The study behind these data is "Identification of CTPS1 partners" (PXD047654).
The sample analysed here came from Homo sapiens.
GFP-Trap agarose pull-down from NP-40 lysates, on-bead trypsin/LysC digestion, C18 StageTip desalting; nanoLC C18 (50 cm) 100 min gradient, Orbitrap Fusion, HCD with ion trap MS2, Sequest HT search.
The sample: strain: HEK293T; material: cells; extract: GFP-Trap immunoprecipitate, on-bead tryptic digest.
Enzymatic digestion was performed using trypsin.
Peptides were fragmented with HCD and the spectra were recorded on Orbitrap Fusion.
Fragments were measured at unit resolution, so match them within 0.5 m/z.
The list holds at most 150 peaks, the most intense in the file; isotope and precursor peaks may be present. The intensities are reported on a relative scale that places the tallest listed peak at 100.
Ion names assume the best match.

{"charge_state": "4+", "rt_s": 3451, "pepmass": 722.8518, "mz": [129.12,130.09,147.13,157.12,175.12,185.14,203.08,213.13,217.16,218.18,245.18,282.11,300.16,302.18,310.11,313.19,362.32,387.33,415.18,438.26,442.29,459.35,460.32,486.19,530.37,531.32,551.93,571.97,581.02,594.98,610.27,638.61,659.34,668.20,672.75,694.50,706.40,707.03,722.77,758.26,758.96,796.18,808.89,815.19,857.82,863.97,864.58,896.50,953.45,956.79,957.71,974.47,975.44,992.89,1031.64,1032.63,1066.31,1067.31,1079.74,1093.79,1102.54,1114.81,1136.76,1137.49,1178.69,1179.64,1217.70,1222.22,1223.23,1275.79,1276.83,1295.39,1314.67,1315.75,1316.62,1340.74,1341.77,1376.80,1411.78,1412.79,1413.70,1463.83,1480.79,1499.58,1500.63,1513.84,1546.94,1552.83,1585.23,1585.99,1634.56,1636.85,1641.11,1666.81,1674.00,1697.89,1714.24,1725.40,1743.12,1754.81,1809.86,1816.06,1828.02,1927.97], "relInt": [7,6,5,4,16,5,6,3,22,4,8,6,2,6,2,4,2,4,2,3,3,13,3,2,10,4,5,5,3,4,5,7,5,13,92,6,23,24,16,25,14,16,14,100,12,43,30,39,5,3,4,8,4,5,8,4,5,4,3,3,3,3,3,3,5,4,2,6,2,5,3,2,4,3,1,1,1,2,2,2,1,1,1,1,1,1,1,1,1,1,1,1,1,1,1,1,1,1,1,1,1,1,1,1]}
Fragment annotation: 815.19 [y22+++]; 863.97 [y23+++]; 896.50 [y24+++]; 758.26 [y20+++]; 706.40 [y13++]; 175.12 [a2]; 796.18 [y21+++]; 808.89 [y22-H2O+++]; 459.35 [y4]; 530.37 [y5]; 974.47 [y9]; 129.12 [y1-H2O]; 282.11 [b3-H2O]; 203.08 [b2]; 147.13 [y1]; 659.34 [y6]; 185.14 [b2-H2O]; 551.93 [y10++]; 531.32 [y5 M+1]; 1314.67 [y12]; 975.44 [y9 M+1]; 1136.76 [y20++]; 460.32 [y4 M+1]; 1315.75 [y12 M+1]; 1102.54 [y10]; 442.29 [y4-NH3]; 1295.39 [y23++]; 486.19 [b5-H2O]; 1217.70 [y11]; 1412.79 [y13 M+1]; 1411.78 [y13]
Possible sequences:
1) DSPFGLSFVRFHSPPDKDEAEAPSQK (secure)
Modifications: none; Theoretical neutral mass: 2887.3777 Da; Error: +0.1 ppm; Explained intensity: 50%; Protein: DNA repair protein XRCC1 (XRCC1, P18887); Position in protein: 139-164; Observed mass: 2887.378 Da